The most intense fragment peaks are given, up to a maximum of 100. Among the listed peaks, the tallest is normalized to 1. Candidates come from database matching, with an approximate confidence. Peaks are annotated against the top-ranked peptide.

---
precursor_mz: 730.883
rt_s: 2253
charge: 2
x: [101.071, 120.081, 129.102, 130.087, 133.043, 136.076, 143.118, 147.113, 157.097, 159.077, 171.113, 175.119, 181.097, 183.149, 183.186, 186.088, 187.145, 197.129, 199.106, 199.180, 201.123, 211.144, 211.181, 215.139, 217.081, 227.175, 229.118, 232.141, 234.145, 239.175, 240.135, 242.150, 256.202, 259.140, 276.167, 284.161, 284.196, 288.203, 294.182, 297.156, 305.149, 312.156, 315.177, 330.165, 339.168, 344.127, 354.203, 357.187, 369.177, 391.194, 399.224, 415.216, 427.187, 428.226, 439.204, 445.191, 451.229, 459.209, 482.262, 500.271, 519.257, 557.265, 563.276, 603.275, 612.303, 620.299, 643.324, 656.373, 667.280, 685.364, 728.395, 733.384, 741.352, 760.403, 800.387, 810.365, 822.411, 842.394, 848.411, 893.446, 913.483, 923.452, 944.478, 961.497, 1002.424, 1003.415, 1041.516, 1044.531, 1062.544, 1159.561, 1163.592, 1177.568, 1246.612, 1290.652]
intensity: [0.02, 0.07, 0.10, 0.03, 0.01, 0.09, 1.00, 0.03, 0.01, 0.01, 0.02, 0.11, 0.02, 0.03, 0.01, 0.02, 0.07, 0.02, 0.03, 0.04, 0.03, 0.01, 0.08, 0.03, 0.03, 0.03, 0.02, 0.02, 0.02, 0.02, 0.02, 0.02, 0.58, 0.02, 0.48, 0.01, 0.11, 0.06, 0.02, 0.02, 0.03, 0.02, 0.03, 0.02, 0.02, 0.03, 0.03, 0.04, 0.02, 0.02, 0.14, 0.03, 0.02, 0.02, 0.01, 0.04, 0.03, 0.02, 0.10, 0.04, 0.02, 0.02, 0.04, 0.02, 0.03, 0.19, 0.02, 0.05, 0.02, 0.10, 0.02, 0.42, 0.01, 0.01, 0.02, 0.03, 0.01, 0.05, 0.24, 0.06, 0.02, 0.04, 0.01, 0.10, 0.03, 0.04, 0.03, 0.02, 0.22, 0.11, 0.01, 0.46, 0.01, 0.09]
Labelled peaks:
- y1 +R, 175.119
- y2 +T, 276.167
- y3 +D, 391.194
- y5 +AT, 563.276
- y6 +G, 620.299
- y7 +I, 733.384
- y8 +D, 848.411
- y9 +L, 961.497
- y10 +T, 1062.544
- y11 +D, 1177.568
- y12 +I, 1290.652
- b1 +[+57.0215]-I, 171.113
- b2 +I, 284.196
- b3 +D, 399.224
- b4 +T, 500.271
- y2-NH3, 259.140
- y6-NH3, 603.275
- y10-H2O, 1044.531
- y11-H2O, 1159.561
- b4-H2O, 482.262
- a1, 143.118
- a2, 256.202
- TL-CO internal, 187.145
- TL-H2O internal, 197.129
- ID-CO internal, 201.123
- TL internal, 215.139
- DT internal, 217.081
- ID internal, 229.118
- IGA internal, 242.150
- IDT-H2O internal, 312.156
- IDT internal, 330.165
- DTLD internal, 445.191
First choice: [+57.0215]-IIDTLDIGATDTR
Certainty: 0.85
Monoisotopic mass: 1459.7518 Da; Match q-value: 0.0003; Protein: Matrilin-3 (Matn3, O35701); Residues: 104-116; Protein's organism: Mus musculus

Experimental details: In terms of species, the sample is from Mus musculus. The study asks whether intra-articular senolytic treatment (UBX0101, a p53/MDM2 interaction inhibitor) changes oxidative post-translational modifications (advanced glycation and lipoxidation end products) and protein abundance in knee joint cartilage of young and aged mice with surgically induced osteoarthritis. Young (10 week) and aged (19 month) male mice received anterior cruciate ligament transection and then vehicle or UBX0101 injections, and cartilage proteins were analysed by label-free proteomics. The sample: strain: C57BL/6; material: knee joint cartilage; health: osteoarthritis (anterior cruciate ligament transection). The protease used was trypsin. Instrument | Q Exactive HF.